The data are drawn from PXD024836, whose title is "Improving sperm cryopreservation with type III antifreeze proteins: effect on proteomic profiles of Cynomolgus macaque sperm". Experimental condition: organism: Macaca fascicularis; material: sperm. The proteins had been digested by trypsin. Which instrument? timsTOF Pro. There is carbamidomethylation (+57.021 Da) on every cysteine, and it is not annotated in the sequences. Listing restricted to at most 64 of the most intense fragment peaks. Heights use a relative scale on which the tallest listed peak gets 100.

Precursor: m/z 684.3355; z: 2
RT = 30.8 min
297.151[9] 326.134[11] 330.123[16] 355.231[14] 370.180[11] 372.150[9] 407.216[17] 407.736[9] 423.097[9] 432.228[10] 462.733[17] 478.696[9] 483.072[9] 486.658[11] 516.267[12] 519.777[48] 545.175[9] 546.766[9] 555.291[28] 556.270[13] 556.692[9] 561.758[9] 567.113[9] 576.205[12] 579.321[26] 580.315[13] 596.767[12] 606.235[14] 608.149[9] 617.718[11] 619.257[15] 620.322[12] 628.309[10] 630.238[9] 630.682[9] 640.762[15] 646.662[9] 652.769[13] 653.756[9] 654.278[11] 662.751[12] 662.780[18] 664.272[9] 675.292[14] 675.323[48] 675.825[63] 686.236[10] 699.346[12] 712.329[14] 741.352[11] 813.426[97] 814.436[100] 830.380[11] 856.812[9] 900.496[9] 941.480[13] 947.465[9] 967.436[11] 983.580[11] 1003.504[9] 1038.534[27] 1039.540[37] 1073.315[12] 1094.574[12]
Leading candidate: EEAPQPHYQLR
Assignment confidence: secure
Calculated mass: 1366.6630 Da | Precursor mass error: -4.8 ppm | Cleavage: one end was not made by the enzyme | Residues the ladder does not order: P6-H7, Y8-R11
Labelled peaks:
mz,ion
814.436,y(6) 13C
813.426,y(6)
675.825,parent-17^2
675.323,parent-18^2
519.777,y(8)^2
555.291,y(9)^2
1038.534,y(8)
579.321,y(4)
407.216,y(6)^2
462.733,y(7)-17^2
330.123,b(3)
941.480,y(7)
699.346,y(5)-17
546.766,y(9)-17^2
297.151,internal APQ